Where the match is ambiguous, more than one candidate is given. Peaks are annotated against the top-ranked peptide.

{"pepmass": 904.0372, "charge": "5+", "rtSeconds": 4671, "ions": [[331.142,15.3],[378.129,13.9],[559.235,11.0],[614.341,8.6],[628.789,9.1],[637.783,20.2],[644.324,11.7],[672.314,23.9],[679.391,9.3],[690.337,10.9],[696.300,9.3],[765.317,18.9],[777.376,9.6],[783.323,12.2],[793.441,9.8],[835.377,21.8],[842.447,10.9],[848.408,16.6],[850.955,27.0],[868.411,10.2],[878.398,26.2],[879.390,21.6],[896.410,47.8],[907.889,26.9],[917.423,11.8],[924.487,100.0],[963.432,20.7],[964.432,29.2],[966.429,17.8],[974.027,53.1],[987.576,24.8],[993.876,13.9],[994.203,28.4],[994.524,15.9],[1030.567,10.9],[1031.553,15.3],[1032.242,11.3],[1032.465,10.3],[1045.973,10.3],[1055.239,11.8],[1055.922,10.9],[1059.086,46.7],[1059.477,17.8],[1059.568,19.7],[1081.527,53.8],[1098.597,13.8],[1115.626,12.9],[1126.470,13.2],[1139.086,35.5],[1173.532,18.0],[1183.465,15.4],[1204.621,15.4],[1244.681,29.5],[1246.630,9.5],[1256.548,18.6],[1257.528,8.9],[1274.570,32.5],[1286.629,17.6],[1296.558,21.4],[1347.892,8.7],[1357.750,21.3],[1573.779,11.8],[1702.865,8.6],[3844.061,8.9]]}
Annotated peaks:
987.576 → y(9)
1115.626 → y(10)
1244.681 → y(11)
1357.750 → y(12)
679.391 → y(12)^2
793.441 → y(14)^2
850.955 → y(15)^2
924.487 → y(16)^2
974.027 → y(17)^2
1030.567 → y(18)^2
1059.086 → y(19)^2
1139.086 → y(20)^2
1204.621 → y(21)^2
1081.527 → y(28)^3
696.300 → b(6)
783.323 → b(7)
896.410 → b(8)
1059.477 → b(9)
1173.532 → b(10)
1274.570 → b(11)
637.783 → b(11)^2
614.341 → y(5)-H2O
1098.597 → y(10)-NH3
842.447 → y(15)-NH3^2
765.317 → b(7)-H2O
878.398 → b(8)-H2O
879.390 → b(8)-NH3
1256.548 → b(11)-H2O
1257.528 → b(11)-NH3
628.789 → b(11)-H2O^2
907.889 → b(16)-H2O^2
964.432 → b(17)-H2O^2
1045.973 → b(18)-H2O^2
868.411 → a(8)
331.142 → int C[Carbamidomethyl]GL
378.129 → int FDD
559.235 → int PPC[Carbamidomethyl]FG
672.314 → int PPC[Carbamidomethyl]FGI
Plausible peptides:
#1 IHDENSSLYNTPPC[Carbamidomethyl]FGIYMC[Carbamidomethyl]GLVFDDLLEQGGLKEVEKK | very likely
PTMs: carbamidomethylation on C14 and carbamidomethylation on C20
Chemical formula: C200H307N49O64S3
Error: +1.3 ppm
Share of listed intensity explained: 70%
Backbone bonds with an ion: 18 of 38
Observed mass: 4515.150 Da
Residues whose order the peaks leave open: I1-S6, P12-Y18, D26-L27, G31-K39

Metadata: The sample analysed here came from Arabidopsis thaliana. Sample conditions: strain: Col-0; material: seedlings; time: 2 weeks old. The proteins underwent trypsin digestion. Fragmentation was carried out by HCD, with Q Exactive as the instrument.